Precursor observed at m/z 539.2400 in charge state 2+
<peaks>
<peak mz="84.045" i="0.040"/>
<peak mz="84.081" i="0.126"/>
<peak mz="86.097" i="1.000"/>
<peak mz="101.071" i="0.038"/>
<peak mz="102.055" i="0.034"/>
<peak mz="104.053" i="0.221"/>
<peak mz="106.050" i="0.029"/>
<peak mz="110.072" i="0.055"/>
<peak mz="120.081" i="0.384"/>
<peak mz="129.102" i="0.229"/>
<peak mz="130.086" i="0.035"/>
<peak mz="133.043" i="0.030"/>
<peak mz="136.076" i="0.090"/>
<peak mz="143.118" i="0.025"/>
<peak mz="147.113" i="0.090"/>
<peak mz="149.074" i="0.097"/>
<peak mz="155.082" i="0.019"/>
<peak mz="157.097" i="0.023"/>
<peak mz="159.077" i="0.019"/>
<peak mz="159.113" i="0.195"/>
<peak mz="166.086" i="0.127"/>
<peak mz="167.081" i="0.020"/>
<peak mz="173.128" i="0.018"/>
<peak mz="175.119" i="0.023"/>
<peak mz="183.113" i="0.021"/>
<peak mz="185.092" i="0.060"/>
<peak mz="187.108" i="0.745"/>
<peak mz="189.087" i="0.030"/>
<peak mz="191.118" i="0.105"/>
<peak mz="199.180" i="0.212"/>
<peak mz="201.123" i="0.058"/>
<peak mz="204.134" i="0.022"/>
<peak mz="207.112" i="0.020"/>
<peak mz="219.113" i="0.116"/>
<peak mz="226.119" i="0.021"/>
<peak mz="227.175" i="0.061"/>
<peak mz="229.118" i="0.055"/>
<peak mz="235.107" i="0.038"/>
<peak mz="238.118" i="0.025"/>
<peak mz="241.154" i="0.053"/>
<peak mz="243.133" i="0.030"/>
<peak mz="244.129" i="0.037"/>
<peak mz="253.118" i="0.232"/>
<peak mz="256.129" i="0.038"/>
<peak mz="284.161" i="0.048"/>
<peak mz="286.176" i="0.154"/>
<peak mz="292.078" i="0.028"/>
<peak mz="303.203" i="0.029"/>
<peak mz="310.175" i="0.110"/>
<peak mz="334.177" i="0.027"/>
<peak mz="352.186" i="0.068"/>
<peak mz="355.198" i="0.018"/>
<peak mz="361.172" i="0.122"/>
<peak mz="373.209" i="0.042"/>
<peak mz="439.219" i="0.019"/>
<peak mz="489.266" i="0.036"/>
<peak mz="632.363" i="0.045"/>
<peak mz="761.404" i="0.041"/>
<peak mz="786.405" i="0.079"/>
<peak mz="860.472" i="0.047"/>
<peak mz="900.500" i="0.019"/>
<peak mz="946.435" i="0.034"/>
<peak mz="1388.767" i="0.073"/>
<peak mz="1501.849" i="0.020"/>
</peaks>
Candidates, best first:
#1 MC[+57.0215]SFLEYK | high, 99%
Modifications: carbamidomethylation on C2
Formula: C48H72N10O14S2
Bond coverage: 5 of 7
Protein: AP complex subunit sigma (NEMVEDRAFT_v1g92832, A7RTE2)
Position in protein: 44-51
Measured neutral mass: 1076.465 Da
Marked peaks:
* 86.097 = Imm-L/I
* 120.081 = Imm-F
* 129.102 = y1-H2O
* 104.053 = Imm-M
* 84.081 = Imm-K-NH3
* 310.175 = y2
* 147.113 = y1
* 136.076 = Imm-Y
* 786.405 = y6
* 84.045 = Imm-E-H2O
* 130.086 = y1-NH3
* 946.435 = y7
* 102.055 = Imm-E
* 133.043 = Imm-C(cam)
* 292.078 = b2
* 439.219 = y3

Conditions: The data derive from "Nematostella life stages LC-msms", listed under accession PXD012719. The sample analysed here came from Nematostella vectensis. Digestion was done with trypsin. The mass spectrometer used for acquisition was Q Exactive. Fragment peaks have been charge-reduced to 1+ wherever their charge could be determined.